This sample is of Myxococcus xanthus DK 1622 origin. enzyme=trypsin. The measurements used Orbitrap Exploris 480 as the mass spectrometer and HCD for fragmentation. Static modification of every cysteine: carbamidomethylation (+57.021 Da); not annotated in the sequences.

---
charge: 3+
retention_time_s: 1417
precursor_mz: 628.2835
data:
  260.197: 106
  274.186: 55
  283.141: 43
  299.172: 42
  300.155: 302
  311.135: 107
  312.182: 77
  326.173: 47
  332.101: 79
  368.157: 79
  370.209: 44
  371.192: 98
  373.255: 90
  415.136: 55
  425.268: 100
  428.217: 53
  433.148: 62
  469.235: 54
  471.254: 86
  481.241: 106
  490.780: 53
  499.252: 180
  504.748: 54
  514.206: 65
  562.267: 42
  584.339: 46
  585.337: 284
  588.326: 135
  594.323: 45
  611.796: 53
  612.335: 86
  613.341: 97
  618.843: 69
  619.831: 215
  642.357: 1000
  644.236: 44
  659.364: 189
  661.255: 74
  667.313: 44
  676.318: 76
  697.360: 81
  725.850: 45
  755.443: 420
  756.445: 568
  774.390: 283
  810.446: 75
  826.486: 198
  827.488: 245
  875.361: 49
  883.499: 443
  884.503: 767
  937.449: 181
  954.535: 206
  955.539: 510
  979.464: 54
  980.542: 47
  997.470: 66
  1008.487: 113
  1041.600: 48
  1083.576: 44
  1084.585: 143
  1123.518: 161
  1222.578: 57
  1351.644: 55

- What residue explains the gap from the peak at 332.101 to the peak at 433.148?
  That is a gap of 101.047, so it matches threonine (T) (residue mass 101.048).

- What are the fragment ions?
  312.182 y2 +HR; 425.268 y3 +L; 588.326 y4 +Y; 659.364 y5 +A; 774.390 y6 +D; 937.449 y7 +Y; 469.235 y7^2; 1008.487 y8 +A; 504.748 y8^2; 1123.518 y9 +D; 562.267 y9^2; 1222.578 y10 +V; 611.796 y10^2; 1351.644 y11 +E; 676.318 y11^2; 725.850 y12^2 +V; 332.101 b3 +CGN; 433.148 b4 +T; 661.255 b6 +VE; 875.361 b8 +VD; 667.313 y11-H2O^2; 415.136 b4-H2O; 514.206 b5-H2O; 644.236 b6-NH3

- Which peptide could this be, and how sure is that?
  CGNTVEVDAYDAYLHR
Reliability: confident, 99%
Probable co-eluting peptide: GLEAGALGPDVVR/2 at m/z 627.35, with 274.186 y2; 300.155 b3; 371.192 b4; 373.255 y3; 428.217 b5; 499.252 b6; 585.337 y5; 612.335 b7; 642.357 y6; 755.443 y7; 883.499 y9; 954.535 y10; 1083.576 y11